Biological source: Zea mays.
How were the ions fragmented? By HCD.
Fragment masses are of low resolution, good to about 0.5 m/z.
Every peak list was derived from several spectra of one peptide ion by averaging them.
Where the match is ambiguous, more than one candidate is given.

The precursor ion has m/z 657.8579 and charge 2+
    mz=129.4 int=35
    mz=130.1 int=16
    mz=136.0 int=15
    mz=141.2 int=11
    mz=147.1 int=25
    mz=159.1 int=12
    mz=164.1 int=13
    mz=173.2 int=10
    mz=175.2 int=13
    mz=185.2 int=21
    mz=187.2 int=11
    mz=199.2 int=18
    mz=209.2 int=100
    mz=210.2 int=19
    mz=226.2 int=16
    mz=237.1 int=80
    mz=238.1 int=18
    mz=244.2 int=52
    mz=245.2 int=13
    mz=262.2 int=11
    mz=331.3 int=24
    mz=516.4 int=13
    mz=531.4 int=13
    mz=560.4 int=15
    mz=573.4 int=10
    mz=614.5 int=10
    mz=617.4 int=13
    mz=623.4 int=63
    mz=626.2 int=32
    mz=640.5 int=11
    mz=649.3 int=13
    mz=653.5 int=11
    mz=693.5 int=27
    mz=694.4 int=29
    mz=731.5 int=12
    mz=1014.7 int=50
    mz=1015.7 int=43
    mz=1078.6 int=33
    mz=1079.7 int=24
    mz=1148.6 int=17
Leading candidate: HVSM(+15.99)ISISLSPK (near certain, 99%)
Formula: C57H99N15O18S
Calculated mass: 1313.7013 Da
Labelled peaks: 147.1 (y1) | 244.2 (y2) | 331.3 (y3) | 531.4 (y5) | 731.5 (y7) | 1078.6 (y10) | 237.1 (b2) | 226.2 (y2-H2O) | 209.2 (a2) | 1079.7 (y10 isotope)